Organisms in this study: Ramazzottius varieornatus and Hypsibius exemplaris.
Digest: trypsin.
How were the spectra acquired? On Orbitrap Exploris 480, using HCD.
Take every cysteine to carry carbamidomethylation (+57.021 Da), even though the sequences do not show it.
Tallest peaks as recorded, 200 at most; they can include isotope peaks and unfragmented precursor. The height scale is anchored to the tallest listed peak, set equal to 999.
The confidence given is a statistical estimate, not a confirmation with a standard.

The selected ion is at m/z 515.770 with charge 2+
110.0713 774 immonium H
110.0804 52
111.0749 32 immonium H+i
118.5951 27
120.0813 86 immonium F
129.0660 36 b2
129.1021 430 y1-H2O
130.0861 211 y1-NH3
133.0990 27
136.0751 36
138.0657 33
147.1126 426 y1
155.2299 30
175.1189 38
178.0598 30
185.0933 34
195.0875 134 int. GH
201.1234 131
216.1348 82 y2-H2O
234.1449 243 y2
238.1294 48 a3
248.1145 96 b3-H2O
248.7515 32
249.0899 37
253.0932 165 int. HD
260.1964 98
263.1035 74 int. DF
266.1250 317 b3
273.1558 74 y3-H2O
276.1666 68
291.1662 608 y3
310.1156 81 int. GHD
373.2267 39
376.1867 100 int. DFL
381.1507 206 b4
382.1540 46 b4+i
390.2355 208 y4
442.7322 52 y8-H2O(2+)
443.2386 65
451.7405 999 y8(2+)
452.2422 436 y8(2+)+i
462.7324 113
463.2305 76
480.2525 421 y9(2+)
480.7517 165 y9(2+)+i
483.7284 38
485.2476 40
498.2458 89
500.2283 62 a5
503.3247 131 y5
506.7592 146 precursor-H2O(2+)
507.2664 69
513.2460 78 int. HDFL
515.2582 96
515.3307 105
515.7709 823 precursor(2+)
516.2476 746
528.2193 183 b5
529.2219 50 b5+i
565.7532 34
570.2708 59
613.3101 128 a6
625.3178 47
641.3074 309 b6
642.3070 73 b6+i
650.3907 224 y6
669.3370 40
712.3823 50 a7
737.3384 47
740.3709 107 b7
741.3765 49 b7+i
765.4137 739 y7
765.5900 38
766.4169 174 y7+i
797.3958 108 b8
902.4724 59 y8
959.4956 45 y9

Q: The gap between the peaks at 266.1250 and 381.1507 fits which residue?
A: Observed difference: 115.0257. Matching residue: aspartate (D). Residue mass: 115.0269.

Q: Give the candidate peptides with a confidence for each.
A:
  AGHDFLVGSK (confidence 99%)

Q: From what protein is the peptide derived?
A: glutathione transferase (RvY_17338-1, A0A1D1W1T5, Ramazzottius varieornatus), residues 178 to 187.

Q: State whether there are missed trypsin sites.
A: Zero.

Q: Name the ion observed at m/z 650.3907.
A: At m/z 650.3907 the ion is y6, which denotes the last 6 residues (FLVGSK), charge 1+.